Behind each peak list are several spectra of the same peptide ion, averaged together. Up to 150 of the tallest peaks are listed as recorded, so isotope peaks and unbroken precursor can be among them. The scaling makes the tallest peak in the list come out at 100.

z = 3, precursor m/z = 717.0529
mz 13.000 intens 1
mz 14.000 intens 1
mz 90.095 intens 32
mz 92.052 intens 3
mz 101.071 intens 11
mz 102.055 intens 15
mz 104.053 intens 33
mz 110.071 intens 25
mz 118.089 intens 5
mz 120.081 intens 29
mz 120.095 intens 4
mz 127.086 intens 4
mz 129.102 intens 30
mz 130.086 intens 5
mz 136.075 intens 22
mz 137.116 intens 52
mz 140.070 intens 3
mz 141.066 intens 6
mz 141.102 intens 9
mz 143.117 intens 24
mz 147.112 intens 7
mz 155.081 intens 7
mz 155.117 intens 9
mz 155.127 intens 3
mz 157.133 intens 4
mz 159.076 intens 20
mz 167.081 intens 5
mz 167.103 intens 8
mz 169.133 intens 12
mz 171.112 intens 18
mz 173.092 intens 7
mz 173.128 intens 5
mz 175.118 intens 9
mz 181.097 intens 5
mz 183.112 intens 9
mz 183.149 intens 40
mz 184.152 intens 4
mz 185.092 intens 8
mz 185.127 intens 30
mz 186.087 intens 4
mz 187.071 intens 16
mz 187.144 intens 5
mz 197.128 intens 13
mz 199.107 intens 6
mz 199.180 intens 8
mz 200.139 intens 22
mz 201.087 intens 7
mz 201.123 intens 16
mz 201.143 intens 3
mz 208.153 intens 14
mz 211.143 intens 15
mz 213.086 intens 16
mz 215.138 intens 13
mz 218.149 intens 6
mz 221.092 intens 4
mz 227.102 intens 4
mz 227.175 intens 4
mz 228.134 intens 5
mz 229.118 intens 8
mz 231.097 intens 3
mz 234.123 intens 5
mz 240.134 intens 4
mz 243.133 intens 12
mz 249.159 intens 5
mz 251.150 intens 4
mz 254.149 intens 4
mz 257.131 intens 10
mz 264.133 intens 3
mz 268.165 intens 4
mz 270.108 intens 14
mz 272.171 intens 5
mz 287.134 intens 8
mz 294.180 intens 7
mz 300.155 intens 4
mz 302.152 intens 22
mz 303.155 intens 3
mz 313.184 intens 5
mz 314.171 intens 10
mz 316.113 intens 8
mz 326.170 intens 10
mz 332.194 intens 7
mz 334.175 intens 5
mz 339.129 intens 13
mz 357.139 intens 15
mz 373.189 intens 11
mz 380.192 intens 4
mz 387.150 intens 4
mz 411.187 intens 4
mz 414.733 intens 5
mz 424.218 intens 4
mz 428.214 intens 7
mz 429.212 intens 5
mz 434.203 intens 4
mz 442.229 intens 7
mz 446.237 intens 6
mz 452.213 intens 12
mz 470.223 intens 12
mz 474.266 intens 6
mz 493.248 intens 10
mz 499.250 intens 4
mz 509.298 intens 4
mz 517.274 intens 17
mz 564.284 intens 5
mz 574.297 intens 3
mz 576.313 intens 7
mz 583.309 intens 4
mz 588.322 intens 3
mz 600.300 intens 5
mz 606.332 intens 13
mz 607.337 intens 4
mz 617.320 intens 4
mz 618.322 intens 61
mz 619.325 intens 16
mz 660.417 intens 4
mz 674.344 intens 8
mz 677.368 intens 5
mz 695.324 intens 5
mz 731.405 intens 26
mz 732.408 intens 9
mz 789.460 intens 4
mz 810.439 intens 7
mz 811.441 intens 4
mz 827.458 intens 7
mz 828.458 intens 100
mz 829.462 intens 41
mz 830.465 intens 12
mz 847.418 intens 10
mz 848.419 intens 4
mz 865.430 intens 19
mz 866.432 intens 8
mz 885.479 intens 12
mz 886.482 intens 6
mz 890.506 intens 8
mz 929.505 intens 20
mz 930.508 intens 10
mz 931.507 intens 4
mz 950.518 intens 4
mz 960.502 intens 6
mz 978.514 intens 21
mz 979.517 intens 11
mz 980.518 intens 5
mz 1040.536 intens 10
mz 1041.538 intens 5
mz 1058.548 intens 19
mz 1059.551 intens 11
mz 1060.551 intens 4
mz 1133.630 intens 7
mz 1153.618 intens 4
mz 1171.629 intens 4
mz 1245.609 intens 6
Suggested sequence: GLMAK(+8.01)PDGSIIETPITANFR(+10.01) (confidence 99%)
Molecular formula: C82[13C]12H155N19[15N]6O29S
Monoisotopic mass: 2148.1368 Da
Bonds covered: 15 of 19
Organism: Escherichia coli
Residues whose order the peaks leave open: G1-L2, P6-S9
Peak annotations:
| m/z | ion |
|---|---|
| 102.055 | immonium E |
| 104.053 | immonium M |
| 120.081 | immonium F |
| 143.117 | a2 |
| 171.112 | b2 |
| 185.127 | y1 |
| 270.108 | internal-PDG |
| 287.134 | internal-TAN |
| 302.152 | b3 |
| 303.155 | b3 13C |
| 332.194 | y2 |
| 357.139 | internal-PDGS |
| 373.189 | b4 |
| 414.733 | y7²⁺ |
| 424.218 | b9-H2O²⁺ |
| 434.203 | internal-TANF |
| 446.237 | y3 |
| 470.223 | internal-PDGSI |
| 509.298 | b5 |
| 517.274 | y4 |
| 583.309 | internal-PDGSII |
| 618.322 | y5 |
| 619.325 | y5 13C |
| 677.368 | y12-H2O²⁺ |
| 731.405 | y6 |
| 732.408 | y6 13C |
| 828.458 | y7 |
| 829.462 | y7 13C |
| 830.465 | y7 13C2 |
| 847.418 | b9-H2O |
| 848.419 | b9-H2O 13C |
| 865.430 | b9 |
| 866.432 | b9 13C |
| 929.505 | y8 |
| 930.508 | y8 13C |
| 931.507 | y8 13C2 |
| 950.518 | a10 |
| 960.502 | b10-H2O |
| 978.514 | b10 |
| 979.517 | b10 13C |
| 980.518 | b10 13C2 |
| 1040.536 | y9-H2O |
| 1041.538 | y9-H2O 13C |
| 1058.548 | y9 |
| 1059.551 | y9 13C |
| 1060.551 | y9 13C2 |
| 1153.618 | y10-H2O |
| 1171.629 | y10 |

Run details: The origin of the sample is Escherichia coli. Fragmentation by HCD.